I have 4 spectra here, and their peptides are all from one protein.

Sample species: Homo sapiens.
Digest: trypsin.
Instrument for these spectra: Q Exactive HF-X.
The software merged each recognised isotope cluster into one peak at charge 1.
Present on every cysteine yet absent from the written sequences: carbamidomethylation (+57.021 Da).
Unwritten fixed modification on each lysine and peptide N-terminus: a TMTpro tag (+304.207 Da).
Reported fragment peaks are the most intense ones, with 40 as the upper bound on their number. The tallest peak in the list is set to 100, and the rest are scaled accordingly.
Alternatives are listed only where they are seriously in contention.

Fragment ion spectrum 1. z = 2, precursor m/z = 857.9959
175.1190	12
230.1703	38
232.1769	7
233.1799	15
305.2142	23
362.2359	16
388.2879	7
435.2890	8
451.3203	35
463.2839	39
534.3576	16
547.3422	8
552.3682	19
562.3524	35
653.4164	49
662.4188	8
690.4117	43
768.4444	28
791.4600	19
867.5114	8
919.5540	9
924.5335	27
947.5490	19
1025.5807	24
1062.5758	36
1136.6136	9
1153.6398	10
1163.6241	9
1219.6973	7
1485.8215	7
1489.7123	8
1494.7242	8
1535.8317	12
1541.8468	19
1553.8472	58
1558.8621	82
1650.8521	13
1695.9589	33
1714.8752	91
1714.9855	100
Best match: GTVQTGVDTTK [99%]
Annotated peaks: 305.2142: whole tag; 362.2359: b1; 435.2890: a2; 451.3203: y1; 463.2839: b2; 534.3576: a3; 552.3682: y2; 562.3524: b3; 653.4164: y3; 662.4188: a4; 690.4117: b4; 768.4444: y4; 791.4600: b5; 867.5114: y5; 919.5540: a7; 924.5335: y6; 947.5490: b7; 1025.5807: y7; 1062.5758: b8; 1136.6136: y8-NH3; 1153.6398: y8; 1163.6241: b9; 1714.9855: parent

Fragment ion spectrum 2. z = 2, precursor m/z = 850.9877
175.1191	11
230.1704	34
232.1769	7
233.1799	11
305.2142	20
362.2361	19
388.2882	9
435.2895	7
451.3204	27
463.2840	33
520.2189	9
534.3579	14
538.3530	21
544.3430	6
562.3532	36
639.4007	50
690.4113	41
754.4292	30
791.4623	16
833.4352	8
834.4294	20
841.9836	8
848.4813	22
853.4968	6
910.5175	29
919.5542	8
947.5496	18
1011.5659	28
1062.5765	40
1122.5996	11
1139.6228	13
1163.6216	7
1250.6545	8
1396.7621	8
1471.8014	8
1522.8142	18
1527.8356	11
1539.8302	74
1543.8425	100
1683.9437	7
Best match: GTVQTGVDTSK [98%]
Annotated peaks: 305.2142: whole tag; 362.2361: b1; 435.2895: a2; 451.3204: y1; 463.2840: b2; 534.3579: a3; 538.3530: y2; 544.3430: b3-H2O; 562.3532: b3; 639.4007: y3; 690.4113: b4; 754.4292: y4; 791.4623: b5; 841.9836: parent-H2O^2; 848.4813: b6; 853.4968: y5; 910.5175: y6; 919.5542: a7; 947.5496: b7; 1011.5659: y7; 1062.5765: b8; 1122.5996: y8-NH3; 1139.6228: y8; 1163.6216: b9; 1250.6545: b10

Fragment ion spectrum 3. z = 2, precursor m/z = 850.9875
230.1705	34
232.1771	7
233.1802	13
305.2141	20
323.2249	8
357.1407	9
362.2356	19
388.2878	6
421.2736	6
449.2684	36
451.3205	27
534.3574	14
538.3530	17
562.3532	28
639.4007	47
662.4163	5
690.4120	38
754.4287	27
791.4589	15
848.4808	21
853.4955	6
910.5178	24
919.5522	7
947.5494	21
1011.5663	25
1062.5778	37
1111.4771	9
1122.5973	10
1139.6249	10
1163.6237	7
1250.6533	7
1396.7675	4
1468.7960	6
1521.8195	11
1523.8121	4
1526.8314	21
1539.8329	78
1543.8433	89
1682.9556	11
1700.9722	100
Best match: GSIQTGVDTSK [95%]
Annotated peaks: 305.2141: whole tag; 362.2356: b1; 421.2736: a2; 449.2684: b2; 451.3205: y1; 534.3574: a3; 538.3530: y2; 562.3532: b3; 639.4007: y3; 662.4163: a4; 690.4120: b4; 754.4287: y4; 791.4589: b5; 848.4808: b6; 853.4955: y5; 910.5178: y6; 919.5522: a7; 947.5494: b7; 1011.5663: y7; 1062.5778: b8; 1122.5973: y8-NH3; 1139.6249: y8; 1163.6237: b9; 1250.6533: b10; 1700.9722: parent

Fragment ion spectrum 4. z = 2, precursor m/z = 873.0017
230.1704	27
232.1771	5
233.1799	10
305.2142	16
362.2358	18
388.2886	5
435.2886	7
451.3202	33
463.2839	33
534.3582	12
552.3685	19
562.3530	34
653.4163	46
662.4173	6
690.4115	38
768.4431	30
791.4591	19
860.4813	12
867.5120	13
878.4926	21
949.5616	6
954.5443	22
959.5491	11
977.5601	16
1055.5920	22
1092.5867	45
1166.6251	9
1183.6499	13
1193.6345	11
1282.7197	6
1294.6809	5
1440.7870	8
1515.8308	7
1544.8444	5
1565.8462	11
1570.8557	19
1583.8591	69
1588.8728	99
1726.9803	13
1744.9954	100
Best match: GTVQTSVDTTK [99%]
Annotated peaks: 305.2142: whole tag; 362.2358: b1; 435.2886: a2; 451.3202: y1; 463.2839: b2; 534.3582: a3; 552.3685: y2; 562.3530: b3; 653.4163: y3; 662.4173: a4; 690.4115: b4; 768.4431: y4; 791.4591: b5; 860.4813: b6-H2O; 867.5120: y5; 878.4926: b6; 949.5616: a7; 954.5443: y6; 959.5491: b7-H2O; 977.5601: b7; 1055.5920: y7; 1092.5867: b8; 1166.6251: y8-NH3; 1183.6499: y8; 1193.6345: b9; 1282.7197: y9; 1294.6809: b10; 1744.9954: parent

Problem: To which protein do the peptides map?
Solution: Perilipin-4 (PLIN4, Q96Q06).

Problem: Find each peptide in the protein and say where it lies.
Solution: GSIQTGVDTSK (251-261), GTVQTGVDTTK (515-525), GTVQTSVDTTK (713-723), GTVQTGVDTSK (911-921).

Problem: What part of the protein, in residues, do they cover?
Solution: Coverage 3% (44/1371 residues).